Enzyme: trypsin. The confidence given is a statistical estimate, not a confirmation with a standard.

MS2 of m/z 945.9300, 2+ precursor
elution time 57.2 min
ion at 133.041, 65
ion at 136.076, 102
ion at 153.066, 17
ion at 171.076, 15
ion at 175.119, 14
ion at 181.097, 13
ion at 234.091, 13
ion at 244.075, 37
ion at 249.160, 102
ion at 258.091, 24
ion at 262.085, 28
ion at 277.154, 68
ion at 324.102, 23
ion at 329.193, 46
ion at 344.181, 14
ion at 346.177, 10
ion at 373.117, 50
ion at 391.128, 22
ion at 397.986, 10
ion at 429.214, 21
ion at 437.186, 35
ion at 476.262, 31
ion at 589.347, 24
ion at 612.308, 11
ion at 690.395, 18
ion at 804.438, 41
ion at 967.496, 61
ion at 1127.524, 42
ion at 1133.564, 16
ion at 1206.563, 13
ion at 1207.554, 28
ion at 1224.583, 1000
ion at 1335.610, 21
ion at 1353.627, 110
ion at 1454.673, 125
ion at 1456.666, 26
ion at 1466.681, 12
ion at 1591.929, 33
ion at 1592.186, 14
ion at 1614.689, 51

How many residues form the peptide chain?
15 residues long.

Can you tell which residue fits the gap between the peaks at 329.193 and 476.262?
Spacing 147.069 -> phenylalanine (F), residue mass 147.068.

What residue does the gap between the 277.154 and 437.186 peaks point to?
The difference is 160.032, which corresponds to cysteine (C) with carbamidomethylation, residue mass 160.031.

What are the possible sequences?
- LYC[Carbamidomethyl]TEPC[Carbamidomethyl]YNTLFGPR (99%)

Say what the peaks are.
136.076 is imm(Y), 175.119 is y1, 234.091 is int C[Carbamidomethyl]T-CO, 244.075 is int C[Carbamidomethyl]T-H2O, 249.160 is a2, 258.091 is int PC[Carbamidomethyl], 262.085 is int C[Carbamidomethyl]T, 277.154 is b2, 324.102 is int YC[Carbamidomethyl], 329.193 is y3, 373.117 is int C[Carbamidomethyl]TE-H2O, 391.128 is int C[Carbamidomethyl]TE, 437.186 is b3, 476.262 is y4, 589.347 is y5, 690.395 is y6, 804.438 is y7, 967.496 is y8, 1127.524 is y9, 1206.563 is y10-H2O, 1207.554 is y10-NH3, 1224.583 is y10, 1335.610 is y11-H2O, 1353.627 is y11, 1454.673 is y12

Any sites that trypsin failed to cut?
No missed sites.